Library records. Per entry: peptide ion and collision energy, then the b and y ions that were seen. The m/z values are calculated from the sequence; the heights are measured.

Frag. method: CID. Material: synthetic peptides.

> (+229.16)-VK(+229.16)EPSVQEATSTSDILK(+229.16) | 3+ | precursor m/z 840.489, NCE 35
mz 301.726, intensity 2, annotation y3^2+
mz 329.239, intensity 5, annotation b1
mz 343.752, intensity 4, annotation b2^2+
mz 359.239, intensity 3, annotation y4^2+
mz 376.276, intensity 43, annotation y1
mz 402.755, intensity 4, annotation y5^2+
mz 408.273, intensity 14, annotation b3^2+
mz 453.279, intensity 2, annotation y6^2+
mz 456.800, intensity 3, annotation b4^2+
mz 489.360, intensity 54, annotation y2
mz 500.316, intensity 5, annotation b5^2+
mz 547.319, intensity 2, annotation y8^2+
mz 549.850, intensity 18, annotation b6^2+
mz 582.837, intensity 2, annotation y9^2+
mz 602.444, intensity 43, annotation y3
mz 613.879, intensity 40, annotation b7^2+
mz 647.359, intensity 3, annotation y10^2+
mz 678.400, intensity 84, annotation b8^2+
mz 686.497, intensity 5, annotation b2
mz 711.388, intensity 8, annotation y11^2+
mz 713.919, intensity 100, annotation b9^2+
mz 717.471, intensity 39, annotation y4
mz 760.922, intensity 6, annotation y12^2+
mz 764.443, intensity 66, annotation b10^2+
mz 804.503, intensity 53, annotation y5
mz 807.959, intensity 68, annotation b11^2+
mz 815.539, intensity 15, annotation b3
mz 858.483, intensity 15, annotation b12^2+
mz 901.999, intensity 15, annotation b13^2+
mz 905.551, intensity 32, annotation y6
mz 912.592, intensity 4, annotation b4
mz 917.486, intensity 5, annotation y15^2+
mz 959.512, intensity 92, annotation b14^2+
mz 992.583, intensity 38, annotation y7
mz 999.624, intensity 6, annotation b5
mz 1016.054, intensity 42, annotation b15^2+
mz 1072.596, intensity 47, annotation b16^2+
mz 1093.630, intensity 32, annotation y8
mz 1096.115, intensity 8, annotation y16^2+
mz 1098.692, intensity 8, annotation b6
mz 1164.667, intensity 18, annotation y9
mz 1226.751, intensity 5, annotation b7
mz 1293.710, intensity 9, annotation y10
mz 1355.793, intensity 6, annotation b8
mz 1421.769, intensity 2, annotation y11
mz 1426.831, intensity 4, annotation b9
mz 1520.837, intensity 12, annotation y12
mz 1527.878, intensity 3, annotation b10
mz 1704.922, intensity 4, annotation y14

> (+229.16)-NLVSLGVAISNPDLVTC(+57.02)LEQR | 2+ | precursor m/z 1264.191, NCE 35
mz 432.220, intensity 1, annotation y3
mz 457.297, intensity 30, annotation b2
mz 545.304, intensity 3, annotation y4
mz 556.366, intensity 51, annotation b3
mz 615.811, intensity 3, annotation y10^2+
mz 643.398, intensity 37, annotation b4
mz 705.335, intensity 7, annotation y5
mz 716.348, intensity 2, annotation y12^2+
mz 756.482, intensity 33, annotation b5
mz 772.891, intensity 1, annotation y13^2+
mz 806.383, intensity 24, annotation y6
mz 808.409, intensity 2, annotation y14^2+
mz 813.503, intensity 68, annotation b6
mz 886.454, intensity 1, annotation y16^2+
mz 905.451, intensity 15, annotation y7
mz 912.572, intensity 76, annotation b7
mz 983.609, intensity 83, annotation b8
mz 986.512, intensity 2, annotation y18^2+
mz 1018.535, intensity 100, annotation y8
mz 1096.693, intensity 55, annotation b9
mz 1133.562, intensity 6, annotation y9
mz 1183.725, intensity 22, annotation b10
mz 1230.615, intensity 73, annotation y10
mz 1297.768, intensity 32, annotation b11
mz 1344.658, intensity 31, annotation y11
mz 1394.820, intensity 4, annotation b12
mz 1431.690, intensity 87, annotation y12
mz 1509.847, intensity 30, annotation b13
mz 1544.774, intensity 42, annotation y13
mz 1615.811, intensity 76, annotation y14
mz 1622.932, intensity 6, annotation b14
mz 1714.879, intensity 14, annotation y15
mz 1722.000, intensity 10, annotation b15
mz 1771.901, intensity 53, annotation y16
mz 1823.048, intensity 2, annotation b16
mz 1884.985, intensity 13, annotation y17
mz 1972.017, intensity 35, annotation y18
mz 1983.078, intensity 1, annotation b17

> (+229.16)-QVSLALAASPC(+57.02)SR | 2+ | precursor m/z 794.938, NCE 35
mz 358.229, intensity 65, annotation b1
mz 457.297, intensity 44, annotation b2
mz 466.735, intensity 2, annotation y9^2+
mz 519.234, intensity 42, annotation y4
mz 544.329, intensity 44, annotation b3
mz 606.266, intensity 46, annotation y5
mz 657.413, intensity 46, annotation b4
mz 677.304, intensity 42, annotation y6
mz 728.450, intensity 85, annotation b5
mz 748.341, intensity 71, annotation y7
mz 841.534, intensity 65, annotation b6
mz 861.425, intensity 48, annotation y8
mz 912.572, intensity 56, annotation b7
mz 932.462, intensity 77, annotation y9
mz 983.609, intensity 40, annotation b8
mz 1045.546, intensity 29, annotation y10
mz 1070.641, intensity 44, annotation b9
mz 1132.578, intensity 100, annotation y11
mz 1231.646, intensity 67, annotation y12
mz 1414.756, intensity 8, annotation b12

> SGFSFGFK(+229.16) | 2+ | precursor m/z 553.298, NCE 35
mz 292.129, intensity 7, annotation b3
mz 364.221, intensity 2, annotation y4^2+
mz 376.276, intensity 90, annotation y1
mz 379.161, intensity 9, annotation b4
mz 407.737, intensity 18, annotation y5^2+
mz 481.271, intensity 16, annotation y6^2+
mz 523.344, intensity 41, annotation y2
mz 526.230, intensity 31, annotation b5
mz 580.366, intensity 100, annotation y3
mz 583.251, intensity 9, annotation b6
mz 727.434, intensity 29, annotation y4
mz 730.320, intensity 17, annotation b7
mz 814.466, intensity 21, annotation y5

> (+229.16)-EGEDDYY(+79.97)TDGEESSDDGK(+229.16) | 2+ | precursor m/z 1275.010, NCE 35
mz 376.276, intensity 5, annotation y1
mz 433.297, intensity 48, annotation y2
mz 545.277, intensity 7, annotation b3
mz 548.324, intensity 20, annotation y3
mz 660.304, intensity 40, annotation b4
mz 663.351, intensity 3, annotation y4
mz 684.802, intensity 3, annotation y11^2+
mz 750.383, intensity 10, annotation y5
mz 775.331, intensity 56, annotation b5
mz 806.317, intensity 3, annotation y12^2+
mz 837.415, intensity 22, annotation y6
mz 938.394, intensity 11, annotation b6
mz 945.362, intensity 4, annotation y14^2+
mz 966.458, intensity 11, annotation y7
mz 1002.875, intensity 5, annotation y15^2+
mz 1067.397, intensity 5, annotation y16^2+
mz 1095.500, intensity 4, annotation y8
mz 1152.522, intensity 100, annotation y9
mz 1181.424, intensity 20, annotation b7
mz 1368.596, intensity 9, annotation y11
mz 1397.498, intensity 87, annotation b9
mz 1454.520, intensity 4, annotation b10
mz 1583.562, intensity 5, annotation b11
mz 1611.626, intensity 8, annotation y12
mz 1712.605, intensity 15, annotation b12
mz 1774.689, intensity 28, annotation y13
mz 1799.637, intensity 3, annotation b13
mz 1889.716, intensity 13, annotation y14

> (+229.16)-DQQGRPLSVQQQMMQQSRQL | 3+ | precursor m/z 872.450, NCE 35
mz 345.197, intensity 20, annotation b1
mz 407.722, intensity 12, annotation b5^2+
mz 416.262, intensity 3, annotation y3
mz 445.729, intensity 2, annotation y7^2+
mz 456.248, intensity 1, annotation b6^2+
mz 473.256, intensity 6, annotation b2
mz 503.294, intensity 6, annotation y4
mz 512.790, intensity 3, annotation b7^2+
mz 556.307, intensity 8, annotation b8^2+
mz 601.314, intensity 8, annotation b3
mz 605.841, intensity 8, annotation b9^2+
mz 631.352, intensity 11, annotation y5
mz 658.336, intensity 6, annotation b4
mz 669.870, intensity 17, annotation b10^2+
mz 733.899, intensity 18, annotation b11^2+
mz 759.411, intensity 14, annotation y6
mz 796.388, intensity 2, annotation y13^2+
mz 797.929, intensity 100, annotation b12^2+
mz 814.437, intensity 7, annotation b5
mz 852.930, intensity 2, annotation y14^2+
mz 890.451, intensity 20, annotation y7
mz 901.456, intensity 1, annotation y15^2+
mz 928.969, intensity 17, annotation b14^2+
mz 979.507, intensity 7, annotation y16^2+
mz 992.998, intensity 17, annotation b15^2+
mz 1008.017, intensity 15, annotation y17^2+
mz 1021.492, intensity 23, annotation y8
mz 1024.574, intensity 3, annotation b7
mz 1057.028, intensity 15, annotation b16^2+
mz 1072.047, intensity 9, annotation y18^2+
mz 1100.544, intensity 7, annotation b17^2+
mz 1111.606, intensity 4, annotation b8
mz 1136.076, intensity 82, annotation y19^2+
mz 1149.550, intensity 17, annotation y9
mz 1178.594, intensity 3, annotation b18^2+
mz 1210.674, intensity 4, annotation b9
mz 1242.624, intensity 1, annotation b19^2+
mz 1277.609, intensity 12, annotation y10
mz 1338.733, intensity 4, annotation b10
mz 1405.667, intensity 7, annotation y11
mz 1466.791, intensity 2, annotation b11
mz 1504.736, intensity 2, annotation y12
mz 1591.768, intensity 3, annotation y13
mz 1801.905, intensity 7, annotation y15

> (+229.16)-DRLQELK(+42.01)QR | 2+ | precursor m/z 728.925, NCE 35
mz 303.178, intensity 1, annotation y2
mz 345.197, intensity 11, annotation b1
mz 358.208, intensity 1, annotation y5^2+
mz 371.724, intensity 1, annotation b4^2+
mz 422.238, intensity 1, annotation y6^2+
mz 436.245, intensity 2, annotation b5^2+
mz 473.283, intensity 4, annotation y3
mz 492.787, intensity 1, annotation b6^2+
mz 501.298, intensity 8, annotation b2
mz 556.830, intensity 100, annotation y8^2+
mz 577.840, intensity 8, annotation b7^2+
mz 586.367, intensity 43, annotation y4
mz 614.382, intensity 6, annotation b3
mz 641.869, intensity 17, annotation b8^2+
mz 715.410, intensity 6, annotation y5
mz 742.441, intensity 6, annotation b4
mz 843.468, intensity 8, annotation y6
mz 871.484, intensity 27, annotation b5
mz 956.552, intensity 16, annotation y7
mz 984.568, intensity 6, annotation b6
mz 1112.653, intensity 6, annotation y8
mz 1154.673, intensity 6, annotation b7
mz 1282.732, intensity 15, annotation b8